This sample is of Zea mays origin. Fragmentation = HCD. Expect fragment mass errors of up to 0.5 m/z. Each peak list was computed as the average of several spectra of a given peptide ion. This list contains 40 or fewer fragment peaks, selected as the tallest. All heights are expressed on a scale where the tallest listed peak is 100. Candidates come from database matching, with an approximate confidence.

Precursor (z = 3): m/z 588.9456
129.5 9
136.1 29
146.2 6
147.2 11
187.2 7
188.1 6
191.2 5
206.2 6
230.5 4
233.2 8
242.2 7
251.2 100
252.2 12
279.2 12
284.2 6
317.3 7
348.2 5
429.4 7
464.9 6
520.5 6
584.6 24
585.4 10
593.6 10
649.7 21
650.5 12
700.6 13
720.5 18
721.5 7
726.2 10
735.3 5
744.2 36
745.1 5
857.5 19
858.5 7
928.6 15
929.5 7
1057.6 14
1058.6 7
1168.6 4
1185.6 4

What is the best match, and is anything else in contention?
DYSTLQEAHAC(+57.02)TAGLK
Certainty: almost certain
Alternative assignments: none

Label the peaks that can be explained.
{"147.2": "y1", "317.3": "y3", "720.5": "y7", "857.5": "y8", "429.4": "y8 2+", "928.6": "y9", "464.9": "y9 2+", "1057.6": "y10", "1185.6": "y11", "593.6": "y11 2+", "649.7": "y12 2+", "700.6": "y13 2+", "744.2": "y14 2+", "279.2": "b2", "242.2": "y2-H2O", "520.5": "y10-H2O 2+", "1168.6": "y11-NH3", "584.6": "y11-H2O 2+", "348.2": "b3-H2O", "251.2": "a2", "136.1": "imm. Y", "721.5": "y7 isotope", "858.5": "y8 isotope", "929.5": "y9 isotope", "1058.6": "y10 isotope"}

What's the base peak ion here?
Ion a2 is the peak at m/z 251.2: the first 2 residues (DY), charge 1+, minus CO.

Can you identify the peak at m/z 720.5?
The signal at m/z 720.5 is annotated y7: the last 7 residues (ACTAGLK), charge 1+.

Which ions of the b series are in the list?
b2.